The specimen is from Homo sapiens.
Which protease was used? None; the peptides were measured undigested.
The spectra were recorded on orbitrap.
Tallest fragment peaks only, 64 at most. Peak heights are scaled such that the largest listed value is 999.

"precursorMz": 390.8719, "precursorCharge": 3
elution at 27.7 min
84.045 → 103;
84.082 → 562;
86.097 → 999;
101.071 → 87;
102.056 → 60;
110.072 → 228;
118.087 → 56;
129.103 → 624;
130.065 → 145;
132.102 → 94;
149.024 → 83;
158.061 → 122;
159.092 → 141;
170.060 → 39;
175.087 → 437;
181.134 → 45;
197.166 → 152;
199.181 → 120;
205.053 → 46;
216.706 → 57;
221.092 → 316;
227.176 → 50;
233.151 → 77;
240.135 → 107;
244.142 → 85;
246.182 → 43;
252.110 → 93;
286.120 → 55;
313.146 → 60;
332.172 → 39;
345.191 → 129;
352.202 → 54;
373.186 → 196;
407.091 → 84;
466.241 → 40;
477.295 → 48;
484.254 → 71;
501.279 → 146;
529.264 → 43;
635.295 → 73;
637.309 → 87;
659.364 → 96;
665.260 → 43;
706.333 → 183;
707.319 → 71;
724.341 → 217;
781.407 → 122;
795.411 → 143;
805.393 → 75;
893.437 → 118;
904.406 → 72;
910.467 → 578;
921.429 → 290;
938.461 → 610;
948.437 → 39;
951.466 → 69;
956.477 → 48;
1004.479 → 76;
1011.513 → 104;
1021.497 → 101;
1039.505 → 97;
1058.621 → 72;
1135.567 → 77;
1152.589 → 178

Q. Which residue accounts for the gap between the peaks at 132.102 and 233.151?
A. Spacing 101.049 -> threonine (T), residue mass 101.048.

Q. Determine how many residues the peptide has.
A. Length: 9 residues.

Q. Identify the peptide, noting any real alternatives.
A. {"RSEKWNHTL": "firm"}

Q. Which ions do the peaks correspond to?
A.
ion	m/z
imm(E-H2O)	84.045
imm(K-NH3)	84.082
imm(L/I)	86.097
imm(E)	102.056
imm(H)	110.072
y1	132.102
imm(W)	159.092
y2	233.151
b2	244.142
a3	345.191
y3-H2O	352.202
b3	373.186
y4-H2O	466.241
y4	484.254
b4	501.279
y6-NH3	781.407
a7	910.467
b7-NH3	921.429
b7	938.461
a8	1011.513
b8-H2O	1021.497
b8	1039.505

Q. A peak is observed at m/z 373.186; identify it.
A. The annotation at m/z 373.186 is b3, which stands for the first 3 residues (RSE), charge 1+.